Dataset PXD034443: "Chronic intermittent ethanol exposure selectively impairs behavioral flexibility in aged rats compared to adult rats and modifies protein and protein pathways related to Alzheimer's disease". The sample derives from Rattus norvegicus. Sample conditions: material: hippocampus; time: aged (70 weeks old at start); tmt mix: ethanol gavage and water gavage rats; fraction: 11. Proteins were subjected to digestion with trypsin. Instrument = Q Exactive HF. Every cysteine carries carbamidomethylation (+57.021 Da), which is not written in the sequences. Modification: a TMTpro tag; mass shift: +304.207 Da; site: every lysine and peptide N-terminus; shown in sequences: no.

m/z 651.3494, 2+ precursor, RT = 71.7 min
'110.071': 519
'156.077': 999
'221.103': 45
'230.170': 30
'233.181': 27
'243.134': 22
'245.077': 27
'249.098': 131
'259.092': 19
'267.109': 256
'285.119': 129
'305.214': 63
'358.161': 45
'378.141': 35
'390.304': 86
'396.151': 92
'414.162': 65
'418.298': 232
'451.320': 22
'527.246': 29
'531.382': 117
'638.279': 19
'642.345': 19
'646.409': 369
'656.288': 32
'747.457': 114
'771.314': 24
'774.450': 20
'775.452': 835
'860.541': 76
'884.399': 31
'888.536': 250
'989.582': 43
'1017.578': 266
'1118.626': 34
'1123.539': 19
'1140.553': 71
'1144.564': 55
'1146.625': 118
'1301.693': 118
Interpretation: ILDEIEEH
How sure: 0.99
PTMs: only the fixed ones; Precursor error: +0.5 ppm; Explained intensity: 92%; Bond coverage: 7 of 7; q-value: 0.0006; Residues the ladder does not order: none
Fragment ions:
ion	m/z
y1	156.077
y2	285.119
y3	414.162
y4	527.246
y5	656.288
y6	771.314
y7	884.399
b1	418.298
b2	531.382
b3	646.409
b4	775.452
b5	888.536
b6	1017.578
b7	1146.625
y2-H2O	267.109
y3-H2O	396.151
y5-H2O	638.279
a1	390.304
a4	747.457
a5	860.541
a6	989.582
a7	1118.626
p-H2O++	642.345
p	1301.693
int(EI)	243.134
int(DE)	245.077
int(EE)	259.092
int(LDE)	358.161
Imm-H	110.071
cleaved tag	305.214